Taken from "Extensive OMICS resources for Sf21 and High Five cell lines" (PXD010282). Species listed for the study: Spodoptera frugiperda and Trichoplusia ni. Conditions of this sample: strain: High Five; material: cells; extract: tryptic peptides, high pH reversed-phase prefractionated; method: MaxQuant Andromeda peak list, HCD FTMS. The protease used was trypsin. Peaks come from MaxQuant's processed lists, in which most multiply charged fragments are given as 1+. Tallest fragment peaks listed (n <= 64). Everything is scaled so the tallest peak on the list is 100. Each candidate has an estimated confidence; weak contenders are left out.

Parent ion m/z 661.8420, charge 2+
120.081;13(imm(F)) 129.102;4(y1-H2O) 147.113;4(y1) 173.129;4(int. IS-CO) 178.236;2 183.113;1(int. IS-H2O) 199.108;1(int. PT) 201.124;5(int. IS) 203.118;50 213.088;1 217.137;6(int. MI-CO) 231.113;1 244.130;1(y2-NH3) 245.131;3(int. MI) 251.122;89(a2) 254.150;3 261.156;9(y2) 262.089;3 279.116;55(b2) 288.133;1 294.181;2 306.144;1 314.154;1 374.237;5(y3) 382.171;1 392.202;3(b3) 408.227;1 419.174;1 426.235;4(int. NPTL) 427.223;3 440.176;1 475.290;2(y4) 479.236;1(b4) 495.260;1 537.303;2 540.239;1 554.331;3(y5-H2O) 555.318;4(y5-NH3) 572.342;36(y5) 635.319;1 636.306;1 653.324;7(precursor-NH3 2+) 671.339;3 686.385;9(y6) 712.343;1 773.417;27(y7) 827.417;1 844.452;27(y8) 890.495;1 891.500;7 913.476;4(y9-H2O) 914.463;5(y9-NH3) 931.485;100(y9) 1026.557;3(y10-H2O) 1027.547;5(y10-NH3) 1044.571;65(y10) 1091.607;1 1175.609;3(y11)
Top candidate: FMISASNPTLNK
Probability correct: 99%
Theoretical neutral mass: 1321.6700 Da; Precursor mass error: -0.4 ppm; Share of listed intensity explained: 84%; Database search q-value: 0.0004; Protein: Bestrophin homolog (LOC113508386, A0A7E5X1W5); Protein positions: 494-505; Residues whose order the peaks leave open: none